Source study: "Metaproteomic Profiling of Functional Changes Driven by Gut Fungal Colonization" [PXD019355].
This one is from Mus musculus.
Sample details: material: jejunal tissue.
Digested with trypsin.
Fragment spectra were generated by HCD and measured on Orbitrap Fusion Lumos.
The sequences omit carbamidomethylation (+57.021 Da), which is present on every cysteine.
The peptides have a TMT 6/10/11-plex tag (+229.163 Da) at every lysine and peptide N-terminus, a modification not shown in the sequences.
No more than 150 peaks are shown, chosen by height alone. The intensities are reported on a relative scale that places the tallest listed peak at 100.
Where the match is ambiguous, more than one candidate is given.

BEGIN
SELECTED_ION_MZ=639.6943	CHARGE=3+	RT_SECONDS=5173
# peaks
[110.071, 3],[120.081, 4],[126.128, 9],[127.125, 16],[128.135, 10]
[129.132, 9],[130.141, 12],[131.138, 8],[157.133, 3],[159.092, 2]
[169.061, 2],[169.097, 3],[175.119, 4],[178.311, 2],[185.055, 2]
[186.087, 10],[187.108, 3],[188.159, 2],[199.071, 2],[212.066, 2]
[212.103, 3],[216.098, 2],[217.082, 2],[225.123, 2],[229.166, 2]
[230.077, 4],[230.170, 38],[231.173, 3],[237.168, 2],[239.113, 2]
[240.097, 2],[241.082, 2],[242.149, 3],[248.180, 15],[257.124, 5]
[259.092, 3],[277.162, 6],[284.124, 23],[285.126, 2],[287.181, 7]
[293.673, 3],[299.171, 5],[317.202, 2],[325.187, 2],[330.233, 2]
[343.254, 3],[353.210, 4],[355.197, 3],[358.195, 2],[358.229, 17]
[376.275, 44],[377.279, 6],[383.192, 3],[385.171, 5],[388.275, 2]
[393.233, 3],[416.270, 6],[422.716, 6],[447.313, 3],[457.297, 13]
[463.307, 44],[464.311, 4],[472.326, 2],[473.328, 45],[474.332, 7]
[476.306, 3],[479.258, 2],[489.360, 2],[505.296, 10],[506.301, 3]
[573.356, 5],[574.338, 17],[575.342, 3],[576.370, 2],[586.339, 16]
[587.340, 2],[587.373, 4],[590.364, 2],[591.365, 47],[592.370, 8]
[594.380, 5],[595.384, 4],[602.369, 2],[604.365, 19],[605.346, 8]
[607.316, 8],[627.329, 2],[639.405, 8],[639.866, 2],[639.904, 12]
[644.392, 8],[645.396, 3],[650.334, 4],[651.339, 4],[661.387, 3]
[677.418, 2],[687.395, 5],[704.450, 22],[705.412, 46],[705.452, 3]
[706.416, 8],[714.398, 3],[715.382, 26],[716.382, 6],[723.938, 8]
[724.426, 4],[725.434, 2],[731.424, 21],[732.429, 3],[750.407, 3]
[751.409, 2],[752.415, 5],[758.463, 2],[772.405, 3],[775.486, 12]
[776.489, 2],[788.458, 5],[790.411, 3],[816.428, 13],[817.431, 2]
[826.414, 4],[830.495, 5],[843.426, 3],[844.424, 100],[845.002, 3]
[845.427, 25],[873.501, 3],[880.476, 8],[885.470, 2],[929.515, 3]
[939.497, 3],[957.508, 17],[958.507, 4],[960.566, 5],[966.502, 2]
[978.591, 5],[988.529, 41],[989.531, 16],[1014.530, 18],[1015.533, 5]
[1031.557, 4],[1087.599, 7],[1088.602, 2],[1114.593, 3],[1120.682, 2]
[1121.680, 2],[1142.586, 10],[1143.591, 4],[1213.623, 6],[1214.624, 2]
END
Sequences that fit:
* QVEEEIGQAIQSK, probability 99%
Formula: C77[13C]8H143N19[15N]2O28 | Calculated monoisotopic mass: 1916.0621 Da | Error: -0.5 ppm | Intensity explained: 55% | Specificity: one end was not made by the enzyme | Order taken from the database: none
Peak labels:
ion	m/z
reporter ion	126.128
reporter ion	127.125
reporter ion	128.135
reporter ion	129.132
reporter ion	130.141
reporter ion	131.138
int(GQ)	186.087
int(QS)	216.098
whole tag	230.170
whole tag M+1	231.173
int(EE-H2O)	241.082
int(IQ)	242.149
int(GQA)	257.124
int(EE)	259.092
y3-H2O++	287.181
int(IGQ)	299.171
a1	330.233
b1	358.229
y1	376.275
y1 M+1	377.279
b2	457.297
y2	463.307
y2 M+1	464.311
y3-H2O	573.356
y3-NH3	574.338
y3-NH3 M+1	575.342
b3	586.339
b3 M+1	587.340
y3	591.365
y3 M+1	592.370
y4	704.450
y4 M+1	705.452
b4	715.382
b4 M+1	716.382
y5-NH3	758.463
y5	775.486
y5 M+1	776.489
a5	816.428
a5 M+1	817.431
b5-H2O	826.414
b5	844.424
b5 M+1	845.427
a6	929.515
b6-H2O	939.497
b6	957.508
b6 M+1	958.507
y7	960.566
b7	1014.530
b7 M+1	1015.533
a8	1114.593
b8	1142.586
b8 M+1	1143.591
b9	1213.623
b9 M+1	1214.624